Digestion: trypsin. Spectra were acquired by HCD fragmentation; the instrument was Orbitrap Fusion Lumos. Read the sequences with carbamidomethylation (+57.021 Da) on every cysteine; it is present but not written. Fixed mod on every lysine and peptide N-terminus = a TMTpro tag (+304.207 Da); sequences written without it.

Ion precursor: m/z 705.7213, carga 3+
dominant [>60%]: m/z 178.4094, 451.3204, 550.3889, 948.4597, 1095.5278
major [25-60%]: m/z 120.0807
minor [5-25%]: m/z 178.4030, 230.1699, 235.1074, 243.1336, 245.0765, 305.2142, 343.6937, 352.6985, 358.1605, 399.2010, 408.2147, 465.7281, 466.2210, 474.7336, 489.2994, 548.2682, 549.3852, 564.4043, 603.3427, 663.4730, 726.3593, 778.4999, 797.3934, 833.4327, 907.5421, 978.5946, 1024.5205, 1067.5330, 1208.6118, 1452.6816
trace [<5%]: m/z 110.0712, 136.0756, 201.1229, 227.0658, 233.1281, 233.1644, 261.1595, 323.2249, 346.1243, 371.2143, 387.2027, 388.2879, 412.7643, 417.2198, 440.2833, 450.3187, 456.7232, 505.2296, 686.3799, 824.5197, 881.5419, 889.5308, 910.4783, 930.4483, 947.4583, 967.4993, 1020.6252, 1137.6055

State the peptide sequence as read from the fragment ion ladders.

For the precursor at m/z 705.7213 in charge state 3+, the neutral mass is 2114.142 Da.

y ladder as read from the C-terminus, with water plus a proton (19.018) as the base:
y1 451.3204: +432.3026 = K(+304.21)
y2 550.3889: +99.0685 = V
y3 663.4730: +113.0841 = L/I
y4 778.4999: +115.0269 = D
y5 907.5421: +129.0422 = E
y6 1020.6252: +113.0831 = L/I
Last y ion to MH+: 1094.52 = a gap, not read here

b ions: N-terminus first, starting mass one proton (1.007):
b2 489.2994: +488.2921 = maybe P + S, after taking off the terminal +304.21; order not shown
b3 603.3427: +114.0433 = N
b5 833.4327: +230.0900 = maybe E + T, or M + V; order not shown
b6 948.4597: +115.0270 = D
b7 1095.5278: +147.0681 = F
b8 1208.6118: +113.0840 = L/I
b10 1452.6816: +244.0698 = maybe D + E, or M(+15.99) + P; order not shown
From the last b ion to the whole peptide (MH+, less water): 644.46 = a gap, not read here

Putting the steps together: [488.2921 Da]N[230.0900 Da]DFLEDLVK. This is not a full sequence. Read L as L or I.

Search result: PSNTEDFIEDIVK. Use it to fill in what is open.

(+304.21)-PS weighs 488.292, for the gap of 488.2921.
TE weighs 230.090, for the gap of 230.0900.
Its calculated mass is 2114.139 Da, and the precursor gives 2114.142.

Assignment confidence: 0.99
Assigned peaks:
451.3204 y1 +K
550.3889 y2 +V
663.4730 y3 +I
778.4999 y4 +D
907.5421 y5 +E
1020.6252 y6 +I
489.2994 b2 +PS
603.3427 b3 +N
833.4327 b5 +TE
948.4597 b6 +D
1095.5278 b7 +F
1208.6118 b8 +I
1452.6816 b10 +ED
889.5308 y5-H2O
686.3799 b4-H2O
930.4483 b6-H2O
1067.5330 a7
227.0658 internal ED-H2O
233.1644 internal FI-CO
243.1336 internal IE
245.0765 internal ED
261.1595 internal FI
346.1243 internal TED
358.1605 internal IED
505.2296 internal EDFI
120.0807 imm F
305.2142 intact tag